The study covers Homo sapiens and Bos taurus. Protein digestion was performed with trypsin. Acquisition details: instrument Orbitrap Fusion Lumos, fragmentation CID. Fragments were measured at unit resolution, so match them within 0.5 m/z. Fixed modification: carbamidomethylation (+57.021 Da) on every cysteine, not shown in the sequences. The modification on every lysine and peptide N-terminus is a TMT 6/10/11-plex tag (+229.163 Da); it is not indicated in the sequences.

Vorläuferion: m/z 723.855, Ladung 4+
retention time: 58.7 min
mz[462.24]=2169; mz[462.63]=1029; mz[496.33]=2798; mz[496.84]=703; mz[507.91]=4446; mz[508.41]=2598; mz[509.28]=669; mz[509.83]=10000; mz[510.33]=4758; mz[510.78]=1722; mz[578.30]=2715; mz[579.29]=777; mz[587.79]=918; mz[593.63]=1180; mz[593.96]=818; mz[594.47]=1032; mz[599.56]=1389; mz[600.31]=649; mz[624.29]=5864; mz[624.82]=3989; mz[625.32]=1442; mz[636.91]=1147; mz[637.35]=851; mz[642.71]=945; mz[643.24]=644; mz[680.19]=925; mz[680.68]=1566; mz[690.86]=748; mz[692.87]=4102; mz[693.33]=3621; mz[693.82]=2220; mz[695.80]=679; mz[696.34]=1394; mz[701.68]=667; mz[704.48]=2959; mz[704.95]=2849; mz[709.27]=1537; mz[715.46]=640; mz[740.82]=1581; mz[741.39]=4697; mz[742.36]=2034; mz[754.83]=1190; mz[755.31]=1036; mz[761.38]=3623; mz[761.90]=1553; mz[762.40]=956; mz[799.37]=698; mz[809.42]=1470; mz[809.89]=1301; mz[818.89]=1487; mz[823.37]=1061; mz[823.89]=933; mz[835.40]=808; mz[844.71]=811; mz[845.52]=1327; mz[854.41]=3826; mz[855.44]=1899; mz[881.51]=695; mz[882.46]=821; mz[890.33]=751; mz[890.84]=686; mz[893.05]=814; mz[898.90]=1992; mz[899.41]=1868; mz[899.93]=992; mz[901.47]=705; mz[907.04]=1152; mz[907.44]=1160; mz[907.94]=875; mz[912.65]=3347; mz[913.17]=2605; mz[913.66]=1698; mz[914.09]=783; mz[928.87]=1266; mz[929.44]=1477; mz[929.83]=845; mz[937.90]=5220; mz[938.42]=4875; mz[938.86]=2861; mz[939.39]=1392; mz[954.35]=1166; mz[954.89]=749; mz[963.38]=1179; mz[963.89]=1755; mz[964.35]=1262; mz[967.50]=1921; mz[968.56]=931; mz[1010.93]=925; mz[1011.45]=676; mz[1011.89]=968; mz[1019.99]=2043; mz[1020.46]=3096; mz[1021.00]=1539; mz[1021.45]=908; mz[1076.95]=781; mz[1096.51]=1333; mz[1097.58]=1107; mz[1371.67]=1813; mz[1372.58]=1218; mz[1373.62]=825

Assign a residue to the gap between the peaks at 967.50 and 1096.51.
The separation is 129.01, consistent with glutamate (E) at residue mass 129.04.

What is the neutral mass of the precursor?
Take the m/z, subtract 1.00728, multiply what remains by 4, and you get 2891.391 Da.

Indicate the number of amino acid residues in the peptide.
Length: 19 residues.

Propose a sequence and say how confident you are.
  GYQYILECDHHGGDYKHWR (99%)

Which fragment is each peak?
y5^2+ 509.83, y8^2+ 624.29, y9^2+ 692.87, y10^2+ 761.38, y10^3+ 507.91, y11^2+ 818.89, y12^2+ 898.90, y13^2+ 963.38, y14^2+ 1020.46, y15^2+ 1076.95, b3 578.30, b4 741.39, b5 854.41, b6 967.50, b7 1096.51, b9 1371.67, b10^2+ 754.83, b11^2+ 823.37, b14^2+ 937.90, b3 isotope 579.29, b4 isotope 742.36, b6 isotope 968.56, b7 isotope 1097.58, b9 isotope 1372.58

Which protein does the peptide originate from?
Beta-crystallin A3 (CRYBA1, P05813, Homo sapiens), residues 178 to 196 (shared; other genes: 1).

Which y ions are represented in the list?
y5, y8, y9, y10, y11, y12, y13, y14 and y15.

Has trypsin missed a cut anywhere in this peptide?
1 left uncut: after K16.